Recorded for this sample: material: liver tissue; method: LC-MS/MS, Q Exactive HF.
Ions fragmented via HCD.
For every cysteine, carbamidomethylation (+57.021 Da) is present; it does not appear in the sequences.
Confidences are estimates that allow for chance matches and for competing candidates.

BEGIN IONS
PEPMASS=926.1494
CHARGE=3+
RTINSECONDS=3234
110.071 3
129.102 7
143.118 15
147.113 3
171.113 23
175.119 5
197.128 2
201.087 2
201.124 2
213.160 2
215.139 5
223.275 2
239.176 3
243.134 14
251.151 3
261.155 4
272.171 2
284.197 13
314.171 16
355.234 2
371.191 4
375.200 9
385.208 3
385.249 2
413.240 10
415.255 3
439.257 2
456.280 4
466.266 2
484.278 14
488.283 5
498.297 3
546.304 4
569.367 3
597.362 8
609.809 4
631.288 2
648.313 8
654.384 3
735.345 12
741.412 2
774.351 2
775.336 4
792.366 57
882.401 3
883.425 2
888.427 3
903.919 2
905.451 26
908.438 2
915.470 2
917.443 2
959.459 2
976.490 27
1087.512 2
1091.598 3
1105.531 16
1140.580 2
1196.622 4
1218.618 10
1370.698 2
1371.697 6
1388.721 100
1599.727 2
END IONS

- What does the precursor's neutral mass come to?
  Applying (m/z − 1.00728) × 3 yields 2775.426 Da.

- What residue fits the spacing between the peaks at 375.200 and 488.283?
  The distance between the peaks is 113.083, which fits the residue mass of leucine or isoleucine (L/I), 113.084.

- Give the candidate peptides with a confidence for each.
  GLELIASENFASRAVLEALGSCLNNK
Assignment confidence: 90%
Other candidates: GLELAISENFASRAVLEALGSCLNNK (prob. 5%)
The peaks leave doubt about the order of one residue pair.

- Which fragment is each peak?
  y1 +K: 147.113
y2 +N: 261.155
y3 +N: 375.200
y4 +L: 488.283
y5 +C: 648.313
y6 +S: 735.345
y7 +G: 792.366
y8 +L: 905.451
y9 +A: 976.490
y10 +E: 1105.531
y11 +L: 1218.618
y11^2+: 609.809
b2 +GL: 171.113
b4 +EL: 413.240
b6 +IA: 597.362
b13: 1388.721
y1-18: 129.102
y5-17: 631.288
y7-18: 774.351
y7-17: 775.336
y8-17: 888.427
y9-17: 959.459
y10-18: 1087.512
b13-18: 1370.698
b13-17: 1371.697
a2: 143.118
a6: 569.367
int EA: 201.087
int VL: 213.160
int LE-28: 215.139
int LE: 243.134
int AVL: 284.197
int LEA: 314.171
int EALG: 371.191

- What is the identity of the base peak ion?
  Ion: b13. m/z: 1388.721. Corresponds to the first 13 residues (GLELIASENFASR), charge 1+.